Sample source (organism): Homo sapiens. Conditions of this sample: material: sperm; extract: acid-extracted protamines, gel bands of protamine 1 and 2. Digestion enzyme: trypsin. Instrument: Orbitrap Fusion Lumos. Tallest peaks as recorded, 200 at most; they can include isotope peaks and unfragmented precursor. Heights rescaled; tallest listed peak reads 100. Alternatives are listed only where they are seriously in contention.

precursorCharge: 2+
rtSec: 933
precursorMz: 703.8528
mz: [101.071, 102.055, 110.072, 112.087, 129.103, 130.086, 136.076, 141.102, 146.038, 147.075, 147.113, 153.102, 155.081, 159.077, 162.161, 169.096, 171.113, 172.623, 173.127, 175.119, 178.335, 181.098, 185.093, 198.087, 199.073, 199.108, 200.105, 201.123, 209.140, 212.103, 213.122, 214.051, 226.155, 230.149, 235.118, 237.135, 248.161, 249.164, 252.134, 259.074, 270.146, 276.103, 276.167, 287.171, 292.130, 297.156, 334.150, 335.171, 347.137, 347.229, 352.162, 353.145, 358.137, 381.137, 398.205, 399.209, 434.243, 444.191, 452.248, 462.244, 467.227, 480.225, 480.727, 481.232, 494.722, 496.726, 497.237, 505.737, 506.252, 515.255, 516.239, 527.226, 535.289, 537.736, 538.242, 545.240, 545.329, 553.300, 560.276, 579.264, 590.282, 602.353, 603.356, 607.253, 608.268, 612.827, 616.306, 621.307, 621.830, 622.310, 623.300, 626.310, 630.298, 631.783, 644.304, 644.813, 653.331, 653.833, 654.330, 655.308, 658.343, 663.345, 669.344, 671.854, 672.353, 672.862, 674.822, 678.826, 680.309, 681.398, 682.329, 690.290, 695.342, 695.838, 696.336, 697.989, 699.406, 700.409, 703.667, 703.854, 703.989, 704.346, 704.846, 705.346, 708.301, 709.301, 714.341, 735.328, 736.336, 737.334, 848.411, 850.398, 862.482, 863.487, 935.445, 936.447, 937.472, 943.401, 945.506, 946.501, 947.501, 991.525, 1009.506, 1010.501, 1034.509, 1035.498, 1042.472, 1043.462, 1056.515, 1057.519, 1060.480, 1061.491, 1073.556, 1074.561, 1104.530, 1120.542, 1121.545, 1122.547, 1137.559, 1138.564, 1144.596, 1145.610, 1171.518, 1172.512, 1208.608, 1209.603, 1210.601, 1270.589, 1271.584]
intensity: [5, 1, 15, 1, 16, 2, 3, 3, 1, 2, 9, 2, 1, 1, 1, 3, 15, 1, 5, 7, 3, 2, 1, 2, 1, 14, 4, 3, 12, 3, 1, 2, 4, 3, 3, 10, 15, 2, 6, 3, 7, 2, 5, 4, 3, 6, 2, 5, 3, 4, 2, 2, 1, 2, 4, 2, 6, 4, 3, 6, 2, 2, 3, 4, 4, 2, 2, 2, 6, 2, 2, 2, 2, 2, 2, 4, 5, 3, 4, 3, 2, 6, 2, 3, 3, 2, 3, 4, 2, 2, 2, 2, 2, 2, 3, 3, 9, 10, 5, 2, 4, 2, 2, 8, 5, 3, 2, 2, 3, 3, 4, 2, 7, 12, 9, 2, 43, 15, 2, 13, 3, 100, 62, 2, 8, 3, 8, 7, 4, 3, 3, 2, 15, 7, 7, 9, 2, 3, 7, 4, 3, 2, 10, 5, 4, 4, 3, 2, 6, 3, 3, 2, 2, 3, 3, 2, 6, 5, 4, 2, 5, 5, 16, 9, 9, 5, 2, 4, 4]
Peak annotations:
147.11,y1
248.16,y2
347.23,y3
545.33,y5
602.35,y6
699.41,y7
1009.51,y9
1137.56,y10
1208.61,y11
653.33,y12^2
199.11,b2
270.15,b3
398.21,b4
545.24,b5
708.30,b6
1060.48,b10
129.10,y1-18
130.09,y1-17
230.15,y2-18
681.40,y7-18
945.51,y9-64
1120.54,y10-17
560.28,y10-18^2
1144.60,y11-64
181.10,b2-18
252.13,b3-18
527.23,b5-18
644.30,b6-64
690.29,b6-18
1042.47,b10-18
1043.46,b10-17
171.11,a2
680.31,a6
671.85,parent-64^2
695.34,parent-17^2
703.85,parent^2
297.16,internal-PAQ
347.14,internal-AQM[Oxidation]
444.19,internal-PAQM[Oxidation]
553.30,internal-PGPTVT
607.25,internal-PAQM[Oxidation]Y
101.07,immonium Q
136.08,immonium Y
249.16,y2+i
399.21,b4+i
603.36,y6+i
653.83,y12^2+i
654.33,y12^2+2i
672.35,parent-64^2+i
695.84,parent-17^2+i
696.34,parent-17^2+2i
700.41,y7+i
709.30,b6+i
1010.50,y9+i
1061.49,b10+i
1138.56,y10+i
1209.60,y11+i
1210.60,y11+2i
Rank 1: TPAQM[Oxidation]YPGPTVTK - 0.99
Mass error: -0.1 ppm; Explained intensity: 40%; Cleavages seen: 11 of 12; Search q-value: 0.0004; Protein match: IQ domain-containing protein N (IQCN, Q9H0B3)